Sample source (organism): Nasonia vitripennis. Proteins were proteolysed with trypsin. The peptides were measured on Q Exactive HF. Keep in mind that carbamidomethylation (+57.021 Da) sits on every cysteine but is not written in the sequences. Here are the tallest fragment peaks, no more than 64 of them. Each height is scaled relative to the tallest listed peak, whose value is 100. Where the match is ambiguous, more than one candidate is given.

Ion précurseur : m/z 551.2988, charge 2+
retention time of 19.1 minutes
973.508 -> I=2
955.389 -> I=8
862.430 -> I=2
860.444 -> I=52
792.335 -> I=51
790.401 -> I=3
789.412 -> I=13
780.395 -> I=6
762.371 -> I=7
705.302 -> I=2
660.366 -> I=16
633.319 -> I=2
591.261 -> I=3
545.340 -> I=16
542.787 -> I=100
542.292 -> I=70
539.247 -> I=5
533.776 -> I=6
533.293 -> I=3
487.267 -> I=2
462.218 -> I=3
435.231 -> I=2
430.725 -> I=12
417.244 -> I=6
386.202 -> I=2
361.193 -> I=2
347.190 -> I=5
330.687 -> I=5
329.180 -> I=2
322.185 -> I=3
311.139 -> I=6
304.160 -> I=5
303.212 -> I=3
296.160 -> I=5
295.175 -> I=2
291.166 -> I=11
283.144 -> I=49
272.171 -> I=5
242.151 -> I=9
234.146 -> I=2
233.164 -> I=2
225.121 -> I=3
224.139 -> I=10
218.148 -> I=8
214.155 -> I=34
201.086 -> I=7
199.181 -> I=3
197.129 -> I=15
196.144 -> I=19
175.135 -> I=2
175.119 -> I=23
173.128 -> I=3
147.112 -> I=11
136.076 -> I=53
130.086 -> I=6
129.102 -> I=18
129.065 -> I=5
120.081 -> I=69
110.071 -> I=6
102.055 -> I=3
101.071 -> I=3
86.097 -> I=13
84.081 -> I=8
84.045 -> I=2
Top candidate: QIAEDKLER, probability 99%
Mods: none | Theoretical neutral mass: 1100.5826 Da | Error: +0.4 ppm | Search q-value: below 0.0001 | Observed mass: 1100.583 Da | Order taken from the database: none
Assigned peaks:
- imm(E-H2O), 84.045
- imm(K-NH3), 84.081
- imm(L/I), 86.097
- a1, 101.071
- imm(E), 102.055
- y1, 175.119
- int. AE, 201.086
- a2, 214.155
- b2-H2O, 224.139
- b2-NH3, 225.121
- b2, 242.151
- b3-H2O, 295.175
- b3-NH3, 296.160
- y2, 304.160
- y5++, 330.687
- y6-H2O++, 386.202
- y3, 417.244
- y7++, 430.725
- y8++, 487.267
- b5-H2O, 539.247
- precursor-H2O++, 542.292
- precursor-NH3++, 542.787
- y4, 545.340
- y5, 660.366
- y6, 789.412
- y7, 860.444
Likely also present: FYSNEDEAK, charge 2, m/z 551.74; its peaks: y1 147.112, y2 218.148, b2 311.139, y3 347.190, y4 462.218, y5 591.261, y6 705.302, y7 792.335